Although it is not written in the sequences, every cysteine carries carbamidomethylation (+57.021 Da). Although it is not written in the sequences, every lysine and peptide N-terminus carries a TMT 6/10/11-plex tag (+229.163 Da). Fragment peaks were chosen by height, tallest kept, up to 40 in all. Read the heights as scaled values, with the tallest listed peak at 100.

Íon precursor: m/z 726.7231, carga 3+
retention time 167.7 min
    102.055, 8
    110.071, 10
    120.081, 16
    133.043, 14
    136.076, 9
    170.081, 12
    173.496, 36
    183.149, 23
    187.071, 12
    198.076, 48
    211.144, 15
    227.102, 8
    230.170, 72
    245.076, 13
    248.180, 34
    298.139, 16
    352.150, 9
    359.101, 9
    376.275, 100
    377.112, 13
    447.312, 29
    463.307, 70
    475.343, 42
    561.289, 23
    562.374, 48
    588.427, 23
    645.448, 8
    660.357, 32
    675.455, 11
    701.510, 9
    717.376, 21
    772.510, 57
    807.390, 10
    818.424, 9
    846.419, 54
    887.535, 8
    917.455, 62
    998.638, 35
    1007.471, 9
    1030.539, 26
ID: AMEVGEALCTDPLVSK
Match confidence: firm, 99%
Modifications: only the fixed ones | Formula: C88[13C]8H162N20[15N]2O30S2 | Monoisotopic mass: 2177.1478 Da | Precursor mass error: -0.1 ppm | Backbone bonds with an ion: 12 of 15 | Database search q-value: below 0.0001 | Neutral mass: 2177.147 Da | Order not shown by the fragments: A1-E3, C9-T10
Identified fragments: 102.055 (immonium E), 133.043 (immonium C(cam)), 183.149 (int PL-CO), 187.071 (int GE), 211.144 (int PL), 230.170 (tag ion), 359.101 (int CTD-H2O), 376.275 (y1), 377.112 (int CTD), 463.307 (y2), 561.289 (b3), 562.374 (y3), 660.357 (b4), 675.455 (y4), 717.376 (b5), 772.510 (y5), 818.424 (a6), 846.419 (b6), 887.535 (y6), 917.455 (b7), 1030.539 (b8)

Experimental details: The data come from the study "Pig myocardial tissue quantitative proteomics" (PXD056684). Biological source: Sus scrofa domesticus. Conditions of this sample: strain: Large White; material: myocardial tissue. Peptides were generated by digestion with trypsin. Spectra from Orbitrap Fusion, fragmentation method HCD.